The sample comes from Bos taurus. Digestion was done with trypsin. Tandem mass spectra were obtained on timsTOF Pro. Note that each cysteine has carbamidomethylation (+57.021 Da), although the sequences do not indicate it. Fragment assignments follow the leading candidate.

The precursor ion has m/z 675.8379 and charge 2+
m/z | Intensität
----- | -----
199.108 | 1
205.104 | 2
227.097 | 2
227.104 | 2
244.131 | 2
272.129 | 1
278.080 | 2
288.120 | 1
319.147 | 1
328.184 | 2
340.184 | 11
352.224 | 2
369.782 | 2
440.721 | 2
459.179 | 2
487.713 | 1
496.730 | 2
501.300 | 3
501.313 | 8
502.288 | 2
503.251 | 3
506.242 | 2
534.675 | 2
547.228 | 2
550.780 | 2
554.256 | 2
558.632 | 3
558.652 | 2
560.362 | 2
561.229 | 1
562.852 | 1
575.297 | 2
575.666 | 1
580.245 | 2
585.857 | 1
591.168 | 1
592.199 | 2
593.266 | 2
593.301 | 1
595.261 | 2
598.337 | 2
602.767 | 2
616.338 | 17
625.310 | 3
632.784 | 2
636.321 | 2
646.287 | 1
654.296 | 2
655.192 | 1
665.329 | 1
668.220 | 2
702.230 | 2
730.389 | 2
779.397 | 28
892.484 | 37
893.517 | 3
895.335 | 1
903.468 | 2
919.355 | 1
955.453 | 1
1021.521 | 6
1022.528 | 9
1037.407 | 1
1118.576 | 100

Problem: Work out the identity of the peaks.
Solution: y2-17 272.129, internal-DLV 328.184, internal-PEL 340.184, y4 501.313, y9-18^2 550.780, b5-18 554.256, y5 616.338, y10^2 625.310, y6 779.397, y7 892.484, y8 1021.521, y9 1118.576

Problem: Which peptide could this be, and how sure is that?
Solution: TMPELYDLVNR
Probability correct: 99%

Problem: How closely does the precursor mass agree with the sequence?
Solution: The calculated m/z comes out at 675.8397, for an error of -2.7 ppm.

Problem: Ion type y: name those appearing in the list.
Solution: y4, y5, y6, y7, y8, y9 and y10.

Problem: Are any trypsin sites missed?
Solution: There are none.

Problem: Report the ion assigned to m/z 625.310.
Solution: m/z 625.310 is y10^2: the last 10 residues (MPELYDLVNR), charge 2+.